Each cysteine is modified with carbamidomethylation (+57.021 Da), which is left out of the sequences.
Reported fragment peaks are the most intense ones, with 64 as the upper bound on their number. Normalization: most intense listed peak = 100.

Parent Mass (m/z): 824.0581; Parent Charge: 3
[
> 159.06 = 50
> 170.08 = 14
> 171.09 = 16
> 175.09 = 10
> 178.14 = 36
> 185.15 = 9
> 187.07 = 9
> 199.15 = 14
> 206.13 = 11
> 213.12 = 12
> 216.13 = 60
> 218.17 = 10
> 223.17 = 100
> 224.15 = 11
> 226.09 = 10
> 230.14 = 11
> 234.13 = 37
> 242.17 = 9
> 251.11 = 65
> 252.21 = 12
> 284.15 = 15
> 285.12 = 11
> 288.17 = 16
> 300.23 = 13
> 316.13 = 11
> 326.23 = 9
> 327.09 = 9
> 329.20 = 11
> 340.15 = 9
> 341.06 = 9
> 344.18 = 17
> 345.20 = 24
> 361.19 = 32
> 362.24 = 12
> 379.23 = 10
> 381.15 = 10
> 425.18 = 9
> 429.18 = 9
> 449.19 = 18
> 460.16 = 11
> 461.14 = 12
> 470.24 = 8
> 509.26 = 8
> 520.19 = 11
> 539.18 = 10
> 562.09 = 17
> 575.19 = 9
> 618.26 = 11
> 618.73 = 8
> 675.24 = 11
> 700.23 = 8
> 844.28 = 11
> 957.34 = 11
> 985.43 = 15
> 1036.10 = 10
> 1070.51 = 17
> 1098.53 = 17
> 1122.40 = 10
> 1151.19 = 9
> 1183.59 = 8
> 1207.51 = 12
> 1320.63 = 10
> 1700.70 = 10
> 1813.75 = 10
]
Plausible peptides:
1) HLQENGDRTAIIWEGDDASQSK	probable, 90%
Mods: none
Chemical formula: C103H160N32O39
Monoisotopic mass: 2469.1520 Da
Precursor mass error: +0.2 ppm
From protein: Acetyl-coenzyme A synthetase (acs, Q8X5T5)
Position in protein: 85-106
Protein's organism: Escherichia coli
Measured neutral mass: 2469.152 Da
Marked peaks:
ion	m/z
y2	234.13
y4	449.19
y5	520.19
y10	1122.40
b2	251.11
b3	379.23
b6++	340.15
y2-H2O	216.13
y3-H2O	344.18
y3-NH3	345.20
b3-H2O	361.19
a2	223.17
b10++ or y10++	562.09
y11++ or b11++	618.73
y12++ or b12++	675.24
W immonium	159.06

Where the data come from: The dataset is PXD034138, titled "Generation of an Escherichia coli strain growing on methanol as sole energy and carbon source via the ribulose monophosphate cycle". Sample species: Escherichia coli. Conditions of this sample: material: cells. Digestion: trypsin. The mass spectrometer was Orbitrap Fusion Lumos. The fragment scans are low resolution (about ±0.5 m/z).